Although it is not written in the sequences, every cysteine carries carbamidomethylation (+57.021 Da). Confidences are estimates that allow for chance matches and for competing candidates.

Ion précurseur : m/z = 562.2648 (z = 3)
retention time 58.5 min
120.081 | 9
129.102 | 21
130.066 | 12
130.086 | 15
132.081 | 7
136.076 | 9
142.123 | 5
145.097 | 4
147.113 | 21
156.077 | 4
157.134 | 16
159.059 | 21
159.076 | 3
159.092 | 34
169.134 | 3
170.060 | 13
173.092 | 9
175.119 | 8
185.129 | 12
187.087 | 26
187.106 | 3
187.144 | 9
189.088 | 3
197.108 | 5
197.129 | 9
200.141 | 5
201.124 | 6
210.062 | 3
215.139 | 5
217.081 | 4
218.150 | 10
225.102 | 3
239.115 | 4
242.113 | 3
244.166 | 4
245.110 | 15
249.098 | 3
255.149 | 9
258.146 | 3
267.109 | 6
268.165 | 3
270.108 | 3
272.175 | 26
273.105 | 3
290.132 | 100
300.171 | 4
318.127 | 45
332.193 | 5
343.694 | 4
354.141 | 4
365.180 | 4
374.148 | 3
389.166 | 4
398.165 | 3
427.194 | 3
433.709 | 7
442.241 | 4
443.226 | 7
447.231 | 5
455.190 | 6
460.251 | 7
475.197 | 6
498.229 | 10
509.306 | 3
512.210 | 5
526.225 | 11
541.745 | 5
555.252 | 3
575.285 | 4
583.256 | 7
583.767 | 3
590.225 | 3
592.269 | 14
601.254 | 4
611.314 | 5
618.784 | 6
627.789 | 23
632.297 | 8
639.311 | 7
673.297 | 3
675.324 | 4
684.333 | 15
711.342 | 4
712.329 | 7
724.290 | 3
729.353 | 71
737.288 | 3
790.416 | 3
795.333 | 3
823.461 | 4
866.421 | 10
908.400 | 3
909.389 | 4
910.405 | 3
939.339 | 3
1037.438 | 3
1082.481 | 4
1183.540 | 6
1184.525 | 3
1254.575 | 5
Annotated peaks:
- a2, 290.132
- y7, 729.353
- b2, 318.127
- imm. W, 159.092
- WI-28 internal, 272.175
- y12^2+, 627.789
- y1, 147.113
- y1-18, 129.102
- IA-28 internal, 157.134
- y13^2+, 684.333
- y1-17, 130.086
- y11^2+, 592.269
- IA internal, 185.129
- y2, 218.150
- y9^2+, 498.229
- y8, 866.421
- AT internal, 173.092
- y6, 632.297
- y4, 460.251
- y8^2+, 433.709
- y11-18^2+, 583.256
- y4-17, 443.226
- y7-17, 712.329
- TSEH internal, 455.190
- y11, 1183.540
- y12-18^2+, 618.784
- y2-17, 201.124
- EH internal, 267.109
- y10^2+, 541.745
- y2-18, 200.141
- PGDQN internal, 512.210
- y3, 332.193
- y12, 1254.575
- y7^2+, 365.180
- AT-28 internal, 145.097
- y7-18, 711.342
- SEH internal, 354.141
- y10, 1082.481
- y5, 575.285
- SE internal, 217.081
- y4-18, 442.241
- ATSE internal, 389.166
- WI internal, 300.171
- y13-18^2+, 675.324
- EH-28 internal, 239.115
- PGD internal, 270.108
- EH-18 internal, 249.098
- TS internal, 189.088
- PGDQ internal, 398.165
Sequence: MWIATSEHPGDQNAK (99%)
Molecular formula: C72H109N21O24S | Calculated monoisotopic mass: 1683.7675 Da | Share of listed intensity explained: 67% | Bond coverage: 13 of 14 | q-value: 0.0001 | Protein: Piezo-type mechanosensitive ion channel component 1 (pezo-1, A0A061ACU2) | Position in protein: 2304-2318 | Protein's organism: Caenorhabditis elegans | Measured neutral mass: 1683.773 Da

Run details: Organisms in this study: Caenorhabditis elegans and Homo sapiens. Peptides were produced with trypsin as the protease. Spectra from Q Exactive HF, fragmentation method HCD.